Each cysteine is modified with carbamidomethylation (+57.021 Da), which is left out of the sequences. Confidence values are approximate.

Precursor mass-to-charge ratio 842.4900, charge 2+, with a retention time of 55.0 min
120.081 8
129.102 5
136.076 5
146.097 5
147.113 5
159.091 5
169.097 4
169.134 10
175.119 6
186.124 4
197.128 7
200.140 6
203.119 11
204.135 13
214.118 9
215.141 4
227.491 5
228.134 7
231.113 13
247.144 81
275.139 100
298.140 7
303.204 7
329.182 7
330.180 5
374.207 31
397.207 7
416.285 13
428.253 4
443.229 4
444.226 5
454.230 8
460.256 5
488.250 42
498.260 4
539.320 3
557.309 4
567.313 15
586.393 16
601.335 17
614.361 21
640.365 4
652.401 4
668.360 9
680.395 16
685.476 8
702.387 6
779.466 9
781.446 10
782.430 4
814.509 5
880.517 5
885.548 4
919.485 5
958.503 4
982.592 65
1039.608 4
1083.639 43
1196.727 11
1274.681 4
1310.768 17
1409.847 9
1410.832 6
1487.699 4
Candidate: (+26.02)-TFVNITPAEVGILVGK (prob. 90%)
Modifications: an acetaldehyde adduct on the N-terminus
Calculated monoisotopic mass: 1682.9607 Da
Precursor error: +2.8 ppm
Matched intensity: 74%
Bonds covered: 12 of 15
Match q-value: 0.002
Observed mass: 1682.965 Da
What each peak is: 120.08 -> Imm-F | 129.10 -> y1-H2O | 147.11 -> y1 | 169.10 -> int(PA) | 186.12 -> y2-H2O | 197.13 -> int(IT-H2O) | 200.14 -> int(NI-CO) | 204.14 -> y2 | 214.12 -> int(VN) | 215.14 -> int(IT) | 228.13 -> int(NI) | 247.14 -> a2 | 275.14 -> b2 | 298.14 -> int(PAE) | 303.20 -> y3 | 329.18 -> int(NIT) | 374.21 -> b3 | 397.21 -> int(PAEV) | 416.29 -> y4 | 428.25 -> int(VNIT) | 454.23 -> int(PAEVG) | 460.26 -> a4 | 488.25 -> b4 | 567.31 -> int(PAEVGI) | 586.39 -> y6 | 601.34 -> b5 | 702.39 -> b6 | 814.51 -> y8 | 885.55 -> y9 | 982.59 -> y10 | 1083.64 -> y11 | 1196.73 -> y12 | 1310.77 -> y13 | 1409.85 -> y14

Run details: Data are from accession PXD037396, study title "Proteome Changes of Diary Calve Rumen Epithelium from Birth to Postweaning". Source organism: Bos taurus. Sample conditions: strain: Holstein; material: rumen epithelium. Enzyme used for proteolysis: trypsin. Which instrument and fragmentation? Q Exactive HF and HCD.